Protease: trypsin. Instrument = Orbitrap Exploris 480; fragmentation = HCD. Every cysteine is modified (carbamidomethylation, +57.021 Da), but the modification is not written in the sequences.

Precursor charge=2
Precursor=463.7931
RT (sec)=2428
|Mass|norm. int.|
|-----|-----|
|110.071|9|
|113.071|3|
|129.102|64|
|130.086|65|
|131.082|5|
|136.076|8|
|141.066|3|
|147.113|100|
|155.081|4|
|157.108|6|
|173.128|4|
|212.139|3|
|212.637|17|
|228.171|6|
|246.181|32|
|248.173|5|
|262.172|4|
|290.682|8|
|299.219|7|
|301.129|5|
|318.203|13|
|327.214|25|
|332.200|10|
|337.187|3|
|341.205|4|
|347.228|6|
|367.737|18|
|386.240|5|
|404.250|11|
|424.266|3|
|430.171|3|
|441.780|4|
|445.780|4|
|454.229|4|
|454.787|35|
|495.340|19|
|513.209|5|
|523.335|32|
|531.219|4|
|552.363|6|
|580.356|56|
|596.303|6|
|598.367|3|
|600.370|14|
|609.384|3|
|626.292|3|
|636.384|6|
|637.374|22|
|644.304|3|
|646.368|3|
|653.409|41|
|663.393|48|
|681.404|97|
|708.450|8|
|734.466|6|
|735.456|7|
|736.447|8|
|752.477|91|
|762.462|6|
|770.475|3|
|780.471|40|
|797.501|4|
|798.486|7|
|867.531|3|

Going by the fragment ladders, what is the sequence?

Precursor m/z 463.7931, charge 2+, neutral mass 925.572 Da.

y series from the C-terminal end, starting value H2O + H+ (19.018):
y1 147.113: +128.095 = K
y2 246.181: +99.068 = V
y3 347.228: +101.047 = T
y4 404.250: +57.022 = G
y6 600.370: +196.120 = perhaps P + V (order unknown)
y8 770.475: +170.105 = perhaps A + V, or G + L/I (order unknown)
Remaining mass between the last y ion and MH+: 156.10 = R

b series from the N-terminal end, starting value H+ (1.007):
b? 327.214: +326.207 = a stretch of undetermined residues
b? 424.266: +97.052 = P
b? 523.335: +99.069 = V
b? 580.356: +57.021 = G
b? 681.404: +101.048 = T
b? 780.471: +99.067 = V
Step from the last b ion to MH+ less water: 128.10 = K

So far the sequence reads R[170.105]PVGTVK, with masses in place of the unread parts.

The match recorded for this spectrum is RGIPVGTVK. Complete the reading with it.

- GI: calculated 170.106, observed 170.105
Calculated mass 925.571 Da; observed 925.572 Da.

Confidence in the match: very strong, 99%
Interpreted peaks: 147.113 = y1; 681.404 = b7; 752.477 = a8; 130.086 = y1-NH3; 129.102 = y1-H2O; 580.356 = b6; 663.393 = b7-H2O; 653.409 = a7; 780.471 = b8; 454.787 = prec-H2O++; 246.181 = y2; 523.335 = b5; 327.214 = b3; 495.340 = a5; 212.637 = b4++; 600.370 = y6; 404.250 = y4; 332.200 = b7-H2O++; 290.682 = b6++; 299.219 = a3; 762.462 = b8-H2O; 552.363 = a6; 228.171 = y2-H2O; 347.228 = y3; 386.240 = y4-H2O; 341.205 = b7++; 262.172 = b5++; 424.266 = b4; 770.475 = y8
Likely also present: YHETIM[+15.9949]AASGYK (3+), giving 301.129 = b2; 430.171 = b3; 454.229 = y4; 531.219 = b4; 596.303 = y6; 644.304 = b5